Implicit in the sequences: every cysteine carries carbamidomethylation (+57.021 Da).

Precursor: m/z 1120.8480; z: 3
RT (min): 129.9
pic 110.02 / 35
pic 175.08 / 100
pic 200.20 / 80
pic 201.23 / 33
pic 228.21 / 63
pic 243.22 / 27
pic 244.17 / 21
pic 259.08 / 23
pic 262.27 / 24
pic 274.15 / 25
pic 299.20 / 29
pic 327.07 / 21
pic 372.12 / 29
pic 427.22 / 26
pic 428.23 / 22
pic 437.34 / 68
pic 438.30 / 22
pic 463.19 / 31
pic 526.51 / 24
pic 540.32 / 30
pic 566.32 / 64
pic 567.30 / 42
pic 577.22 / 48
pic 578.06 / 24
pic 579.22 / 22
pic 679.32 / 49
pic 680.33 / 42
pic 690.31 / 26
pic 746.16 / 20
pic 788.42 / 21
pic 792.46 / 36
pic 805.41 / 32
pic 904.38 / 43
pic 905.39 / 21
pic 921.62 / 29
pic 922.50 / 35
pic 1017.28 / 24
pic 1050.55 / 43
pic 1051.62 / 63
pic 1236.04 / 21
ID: NIAQLGYDESEDQEELEM(ox)SLEEIIEYVR
Reliability: 90%
Lower-ranked matches: none
Formula: C143H222N34O57S | Calculated monoisotopic mass: 3359.5239 Da | Share of listed intensity explained: 46% | Order not fixed by the main ion series: N1-I2, G6-L20
Peak assignments: y1+ 175.08, y2+ 274.15, y3+ 437.34, y4+ 566.32, y5+ 679.32, y6+ 792.46, y7+ 921.62, y8+ 1050.55, b2+ 228.21, b3+ 299.20, b4+ 427.22, b5+ 540.32, a2+ 200.20, y3+ isotope 438.30

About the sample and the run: The material is from Salmonella phage SPN3US. Recorded for this sample: material: cells; medium: M9CA medium with glucose. The peptides come from proteins digested with trypsin. MS used: Orbitrap Fusion Lumos. MS2 resolution: low (0.5 m/z tolerance).